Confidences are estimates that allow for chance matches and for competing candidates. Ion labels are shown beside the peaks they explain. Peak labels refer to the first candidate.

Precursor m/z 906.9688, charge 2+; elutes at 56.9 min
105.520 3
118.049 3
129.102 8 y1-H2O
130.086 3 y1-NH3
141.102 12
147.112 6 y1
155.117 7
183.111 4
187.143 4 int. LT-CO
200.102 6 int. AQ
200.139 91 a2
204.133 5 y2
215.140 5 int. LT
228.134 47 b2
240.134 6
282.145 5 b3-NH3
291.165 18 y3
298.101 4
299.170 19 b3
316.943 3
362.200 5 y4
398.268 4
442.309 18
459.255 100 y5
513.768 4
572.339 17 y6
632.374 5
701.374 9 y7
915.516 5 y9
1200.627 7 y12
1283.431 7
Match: NIAQGEGDLTIELPASGK
Confidence in the match: almost certain
Not ruled out: none close
Formula: C77H129N21O29; Calculated monoisotopic mass: 1811.9265 Da; Precursor mass error: -1.9 ppm; Share of listed intensity explained: 82%; Protein: Methyl-accepting chemotaxis protein (HMPREF9195_02352, A0AA87TDW5); Position in protein: 335-352; Neutral mass: 1811.923 Da; Order not fixed by the main ion series: N1-I2, Q4-E6, G7-L9, T10-I11

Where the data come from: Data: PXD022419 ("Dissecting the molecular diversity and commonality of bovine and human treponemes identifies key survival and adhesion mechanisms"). Sample conditions: material: cell pellet. Proteins were cut into peptides with trypsin. Recorded on Q Exactive.